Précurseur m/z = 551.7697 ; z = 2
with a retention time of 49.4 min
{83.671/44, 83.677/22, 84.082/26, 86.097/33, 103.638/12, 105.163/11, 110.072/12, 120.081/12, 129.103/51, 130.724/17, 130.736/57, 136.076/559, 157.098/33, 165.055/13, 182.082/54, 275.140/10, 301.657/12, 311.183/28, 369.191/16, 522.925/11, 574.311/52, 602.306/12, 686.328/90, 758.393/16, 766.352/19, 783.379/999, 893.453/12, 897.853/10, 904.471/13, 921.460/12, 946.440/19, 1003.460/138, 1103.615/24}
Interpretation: VGYPGRQYY
Chance of being right: 99%
PTMs: none | Molecular formula: C52H71N13O14 | Share of listed intensity explained: 83% | Cleavages seen: 6 of 8 | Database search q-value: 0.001 | Protein match: Rhomboid-related protein 4 (RHBDD1, Q8TEB9) | Protein positions: 225-233 | Organism: Homo sapiens
Ion assignments:
| m/z | ion |
|---|---|
| 182.082 | y1+ |
| 686.328 | y5+ |
| 783.379 | y6+ |
| 946.440 | y7+ |
| 1003.460 | y8+ |
| 157.098 | b2+ |
| 758.393 | b7+ |
| 921.460 | b8+ |
| 766.352 | y6-NH3+ |
| 129.103 | a2+ |
| 311.183 | PGR internal |
| 602.306 | PGRQY internal |
| 136.076 | Y immonium |

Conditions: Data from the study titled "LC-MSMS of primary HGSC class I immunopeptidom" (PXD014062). The sample material stems from Homo sapiens. Digestion: none; peptides measured without protease treatment. Instrument: Q Exactive HF.